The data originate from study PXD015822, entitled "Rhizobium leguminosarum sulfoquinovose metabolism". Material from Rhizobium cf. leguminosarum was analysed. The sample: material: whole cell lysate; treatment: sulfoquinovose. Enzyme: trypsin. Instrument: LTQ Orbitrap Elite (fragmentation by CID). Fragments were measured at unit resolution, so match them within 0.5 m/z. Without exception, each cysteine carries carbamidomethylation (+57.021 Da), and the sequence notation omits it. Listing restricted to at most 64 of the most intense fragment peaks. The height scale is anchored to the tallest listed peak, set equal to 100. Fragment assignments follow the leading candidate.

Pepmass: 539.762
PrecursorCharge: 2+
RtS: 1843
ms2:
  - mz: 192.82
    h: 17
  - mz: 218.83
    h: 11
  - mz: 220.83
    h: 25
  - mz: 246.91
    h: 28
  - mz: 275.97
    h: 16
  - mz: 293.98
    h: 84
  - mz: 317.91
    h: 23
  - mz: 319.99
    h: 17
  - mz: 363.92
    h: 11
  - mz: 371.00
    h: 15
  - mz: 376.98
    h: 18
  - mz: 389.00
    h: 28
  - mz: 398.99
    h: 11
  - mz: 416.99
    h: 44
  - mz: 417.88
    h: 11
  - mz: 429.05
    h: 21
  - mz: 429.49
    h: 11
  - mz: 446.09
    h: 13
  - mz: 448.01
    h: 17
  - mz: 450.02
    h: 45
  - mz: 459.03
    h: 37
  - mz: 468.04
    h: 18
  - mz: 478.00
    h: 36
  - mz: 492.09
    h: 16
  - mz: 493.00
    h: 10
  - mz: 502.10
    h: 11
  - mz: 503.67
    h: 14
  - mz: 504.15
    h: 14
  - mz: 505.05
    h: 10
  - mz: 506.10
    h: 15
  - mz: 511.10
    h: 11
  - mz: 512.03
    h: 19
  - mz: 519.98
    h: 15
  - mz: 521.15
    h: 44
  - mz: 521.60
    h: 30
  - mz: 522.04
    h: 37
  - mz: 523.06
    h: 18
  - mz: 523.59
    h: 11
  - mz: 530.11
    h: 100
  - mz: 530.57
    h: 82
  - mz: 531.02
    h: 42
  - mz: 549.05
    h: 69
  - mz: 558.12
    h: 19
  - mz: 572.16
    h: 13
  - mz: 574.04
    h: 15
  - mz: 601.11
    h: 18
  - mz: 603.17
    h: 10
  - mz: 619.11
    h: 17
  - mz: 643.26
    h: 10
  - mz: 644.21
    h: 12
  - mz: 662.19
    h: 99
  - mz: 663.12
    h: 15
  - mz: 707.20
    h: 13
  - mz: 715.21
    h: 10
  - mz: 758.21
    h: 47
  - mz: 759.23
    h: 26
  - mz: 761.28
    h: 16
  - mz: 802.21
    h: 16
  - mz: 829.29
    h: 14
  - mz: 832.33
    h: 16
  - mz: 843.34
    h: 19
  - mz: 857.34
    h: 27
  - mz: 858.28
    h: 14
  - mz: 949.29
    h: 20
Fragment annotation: 530.11: b5; 662.19: y6; 530.57: parent-H2O^2+; 549.05: y5; 416.99: b4; 478.00: y4; 246.91: b2; 389.00: a4; 317.91: b3; 512.03: b5-H2O; 376.98: y3; 601.11: b6; 761.28: y7; 832.33: y8; 663.12: y6 13C; 644.21: y6-H2O; 398.99: b4-H2O; 417.88: b4 13C; 218.83: a2
Candidate: MDAVIATSDR, near certain
PTMs: none
Monoisotopic mass: 1077.5125 Da
Bonds covered: 6 of 9
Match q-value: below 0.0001